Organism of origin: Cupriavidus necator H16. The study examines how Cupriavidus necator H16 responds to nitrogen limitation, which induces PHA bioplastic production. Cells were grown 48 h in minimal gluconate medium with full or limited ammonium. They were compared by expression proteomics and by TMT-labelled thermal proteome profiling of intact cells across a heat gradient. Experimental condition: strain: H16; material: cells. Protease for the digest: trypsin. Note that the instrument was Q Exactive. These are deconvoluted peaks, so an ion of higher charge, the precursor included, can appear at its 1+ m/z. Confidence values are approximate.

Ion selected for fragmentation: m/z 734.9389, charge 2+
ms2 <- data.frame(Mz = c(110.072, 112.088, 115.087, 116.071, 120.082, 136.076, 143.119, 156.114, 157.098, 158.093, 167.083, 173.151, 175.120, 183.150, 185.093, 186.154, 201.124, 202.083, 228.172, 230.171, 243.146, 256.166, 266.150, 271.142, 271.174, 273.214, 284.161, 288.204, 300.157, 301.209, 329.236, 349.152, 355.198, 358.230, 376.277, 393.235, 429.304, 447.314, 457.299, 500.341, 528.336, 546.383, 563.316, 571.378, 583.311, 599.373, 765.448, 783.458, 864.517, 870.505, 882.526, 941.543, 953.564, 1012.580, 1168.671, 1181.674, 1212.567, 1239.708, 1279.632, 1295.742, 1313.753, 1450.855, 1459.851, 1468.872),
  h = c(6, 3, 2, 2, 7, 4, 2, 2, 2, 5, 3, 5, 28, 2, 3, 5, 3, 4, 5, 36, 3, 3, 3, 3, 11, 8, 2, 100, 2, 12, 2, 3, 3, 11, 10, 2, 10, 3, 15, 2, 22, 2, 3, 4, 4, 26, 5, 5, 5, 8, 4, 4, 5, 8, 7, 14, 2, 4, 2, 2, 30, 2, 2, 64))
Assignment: (tmt)-AGVAAPSVALDIR
Assignment confidence: low, 50%
Not ruled out: (tmt)-AGVAAPSVAIDIR (low, 50%)
Mass alone cannot separate the I and L versions.
Precursor neutral mass: 1467.863 Da
Identified fragments for the leading candidate:
m/z 175.120: y1
m/z 288.204: y2
m/z 870.505: y8
m/z 941.543: y9
m/z 1012.580: y10
m/z 1168.671: y12
m/z 301.209: b1
m/z 358.230: b2
m/z 457.299: b3
m/z 528.336: b4
m/z 599.373: b5
m/z 783.458: b7
m/z 882.526: b8
m/z 953.564: b9
m/z 1181.674: b11
m/z 158.093: y1-17
m/z 271.174: y2-17
m/z 765.448: b7-18
m/z 864.517: b8-18
m/z 273.214: a1
m/z 429.304: a3
m/z 500.341: a4
m/z 571.378: a5
m/z 1468.872: precursor
m/z 157.098: int GV
m/z 167.083: int PS-18
m/z 185.093: int PS
m/z 266.150: int PSV-18
m/z 284.161: int PSV
m/z 300.157: int ALD
m/z 355.198: int APSV
m/z 583.311: int PSVALD
m/z 112.088: immonium R-17
m/z 230.171: cleaved tag